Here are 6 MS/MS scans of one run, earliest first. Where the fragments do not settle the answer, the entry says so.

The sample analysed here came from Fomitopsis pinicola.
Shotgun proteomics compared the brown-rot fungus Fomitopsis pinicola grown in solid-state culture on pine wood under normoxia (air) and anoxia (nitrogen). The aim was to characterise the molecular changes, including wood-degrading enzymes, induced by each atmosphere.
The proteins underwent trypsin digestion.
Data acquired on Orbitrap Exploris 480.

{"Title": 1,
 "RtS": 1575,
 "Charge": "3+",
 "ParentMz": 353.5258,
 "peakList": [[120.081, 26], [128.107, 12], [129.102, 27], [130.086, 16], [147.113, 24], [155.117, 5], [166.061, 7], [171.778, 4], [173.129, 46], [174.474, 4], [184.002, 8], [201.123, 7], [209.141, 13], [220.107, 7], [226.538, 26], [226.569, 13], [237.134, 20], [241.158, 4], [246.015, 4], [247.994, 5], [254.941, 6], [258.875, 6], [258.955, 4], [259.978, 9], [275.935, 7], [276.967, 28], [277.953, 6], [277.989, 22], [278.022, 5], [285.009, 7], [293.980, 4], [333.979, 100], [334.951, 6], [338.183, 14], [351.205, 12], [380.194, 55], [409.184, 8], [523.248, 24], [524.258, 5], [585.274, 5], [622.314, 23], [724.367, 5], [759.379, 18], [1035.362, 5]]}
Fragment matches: y1 +K = 147.113, y3 +GF = 351.205, y5 +GD = 523.248, y6 +V = 622.314, y7 +H = 759.379, y7++ = 380.194, b2 +VT = 201.123, y1-H2O = 129.102, y1-NH3 = 130.086, a2 = 173.129, TVH internal = 338.183, HVGD internal = 409.184, F immonium = 120.081
Candidate peptides:
* VTVHVGDGFK: 99%

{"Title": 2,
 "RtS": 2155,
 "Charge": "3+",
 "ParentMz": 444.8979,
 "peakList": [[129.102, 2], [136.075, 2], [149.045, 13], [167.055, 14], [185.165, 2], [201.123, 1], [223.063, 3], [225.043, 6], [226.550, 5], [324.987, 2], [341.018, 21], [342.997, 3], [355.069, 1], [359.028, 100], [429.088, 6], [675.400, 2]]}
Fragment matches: y1-H2O = 129.102, Y immonium = 136.075
Candidate peptides:
* VDYLHSELTQK: 60%

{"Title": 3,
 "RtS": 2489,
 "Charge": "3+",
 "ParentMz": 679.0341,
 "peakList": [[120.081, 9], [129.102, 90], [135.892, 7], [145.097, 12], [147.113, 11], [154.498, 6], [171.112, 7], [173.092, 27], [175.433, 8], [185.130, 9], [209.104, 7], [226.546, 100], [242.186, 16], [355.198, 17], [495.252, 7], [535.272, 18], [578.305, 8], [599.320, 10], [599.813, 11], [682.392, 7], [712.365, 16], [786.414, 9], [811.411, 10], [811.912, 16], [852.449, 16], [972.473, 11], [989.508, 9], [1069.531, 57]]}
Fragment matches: y6 = 786.414, y8 +GE = 972.473, y9 +P = 1069.531, y9++ = 535.272, y10++ +K = 599.320, y12++ +PE = 712.365, y14++ +PT = 811.411, b2 +TA = 173.092, a2 = 145.097, PEK internal = 355.198, F immonium = 120.081, y14++ iso1 = 811.912
Candidate peptides:
* TALKPTPEKPGEYSLTFR: 90%

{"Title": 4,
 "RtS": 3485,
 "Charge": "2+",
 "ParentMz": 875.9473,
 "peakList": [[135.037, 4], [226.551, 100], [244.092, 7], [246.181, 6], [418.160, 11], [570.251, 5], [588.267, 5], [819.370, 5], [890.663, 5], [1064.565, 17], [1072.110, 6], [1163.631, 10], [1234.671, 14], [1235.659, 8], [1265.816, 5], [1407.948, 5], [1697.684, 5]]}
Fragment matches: y2 +VK = 246.181, y10 = 1064.565, y11 +V = 1163.631, y12 +A = 1234.671, b4 = 418.160, b6 +VA = 588.267, b6-H2O = 570.251
Candidate peptides:
* SSNEVAVGYDEGVVVVK: 90%

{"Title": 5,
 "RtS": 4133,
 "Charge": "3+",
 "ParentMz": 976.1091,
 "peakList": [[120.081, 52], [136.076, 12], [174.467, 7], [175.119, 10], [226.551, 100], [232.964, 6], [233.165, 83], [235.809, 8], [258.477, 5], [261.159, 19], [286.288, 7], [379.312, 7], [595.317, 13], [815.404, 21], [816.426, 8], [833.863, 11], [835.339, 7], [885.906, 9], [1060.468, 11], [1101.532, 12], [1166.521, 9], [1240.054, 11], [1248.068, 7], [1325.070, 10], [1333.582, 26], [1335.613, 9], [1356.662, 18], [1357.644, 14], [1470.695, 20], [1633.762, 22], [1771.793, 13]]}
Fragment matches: y1 +R = 175.119, y5 = 595.317, y7 +GY = 815.404, y10 +GTQ = 1101.532, y13 +GPT = 1356.662, y14 +N = 1470.695, y15 +Y = 1633.762, y16++ +H = 885.906, y22++ = 1248.068, y24++ +GN = 1333.582, b2 +FI = 261.159, b21++ = 1166.521, y24-NH3++ = 1325.070, a2 = 233.165, F immonium = 120.081, Y immonium = 136.076
Candidate peptides:
* FIGNYDVSEMHYNGPTGTQGYGYSIR: 90%

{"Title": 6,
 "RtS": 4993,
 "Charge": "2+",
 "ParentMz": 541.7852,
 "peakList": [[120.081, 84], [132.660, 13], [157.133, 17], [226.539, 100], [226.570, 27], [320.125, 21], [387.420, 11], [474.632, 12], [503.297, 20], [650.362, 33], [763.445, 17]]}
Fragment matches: y4 = 503.297, y5 +F = 650.362, y6 +L = 763.445, b3 +DGF = 320.125, F immonium = 120.081
Candidate peptides:
* DGFLFLTNR: 90%